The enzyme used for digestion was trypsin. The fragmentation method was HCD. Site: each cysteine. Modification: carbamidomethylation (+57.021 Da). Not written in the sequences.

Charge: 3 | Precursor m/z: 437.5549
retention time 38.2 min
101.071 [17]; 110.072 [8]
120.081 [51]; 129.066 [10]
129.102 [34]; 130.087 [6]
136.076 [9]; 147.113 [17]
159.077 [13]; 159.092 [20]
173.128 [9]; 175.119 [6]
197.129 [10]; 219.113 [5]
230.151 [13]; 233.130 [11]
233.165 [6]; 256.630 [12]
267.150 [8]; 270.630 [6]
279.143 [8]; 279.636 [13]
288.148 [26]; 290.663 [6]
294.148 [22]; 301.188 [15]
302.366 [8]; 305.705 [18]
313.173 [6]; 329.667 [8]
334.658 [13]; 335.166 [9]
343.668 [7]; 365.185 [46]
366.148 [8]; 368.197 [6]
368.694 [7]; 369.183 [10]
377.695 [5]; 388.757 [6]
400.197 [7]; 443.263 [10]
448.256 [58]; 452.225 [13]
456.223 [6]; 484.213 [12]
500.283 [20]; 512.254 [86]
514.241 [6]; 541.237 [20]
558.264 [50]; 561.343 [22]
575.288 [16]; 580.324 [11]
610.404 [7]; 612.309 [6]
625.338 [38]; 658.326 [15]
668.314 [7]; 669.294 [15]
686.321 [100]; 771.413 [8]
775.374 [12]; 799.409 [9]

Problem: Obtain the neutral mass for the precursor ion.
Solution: A neutral mass of 1309.643 Da follows from (m/z − 1.00728) × 3.

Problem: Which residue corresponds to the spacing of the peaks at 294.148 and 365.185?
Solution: The difference is 71.037, which corresponds to alanine (A), residue mass 71.037.

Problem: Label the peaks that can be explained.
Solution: 101.07 -> a1, 120.08 -> imm. F, 129.10 -> y1-H2O, 130.09 -> y1-NH3, 147.11 -> y1, 159.08 -> internal-TG, 219.11 -> internal-FA, 230.15 -> y2-CH4SO, 256.63 -> y4^2, 270.63 -> b5-H2O^2, 279.64 -> b5^2, 294.15 -> y2, 301.19 -> y3-CH4SO, 313.17 -> y5^2, 334.66 -> b6-H2O^2, 343.67 -> b6^2, 365.19 -> y3, 366.15 -> internal-FAM[Oxidation], 400.20 -> b3, 448.26 -> y4-CH4SO, 484.21 -> b4-NH3, 512.25 -> y4, 541.24 -> b5-NH3, 558.26 -> b5, 561.34 -> y5-CH4SO, 625.34 -> y5, 658.33 -> a6, 668.31 -> b6-H2O, 669.29 -> b6-NH3, 686.32 -> b6, 771.41 -> a7, 799.41 -> b7

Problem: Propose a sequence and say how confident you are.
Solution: {"QRDTGQIFAM[Oxidation]K": "secure, 99%"}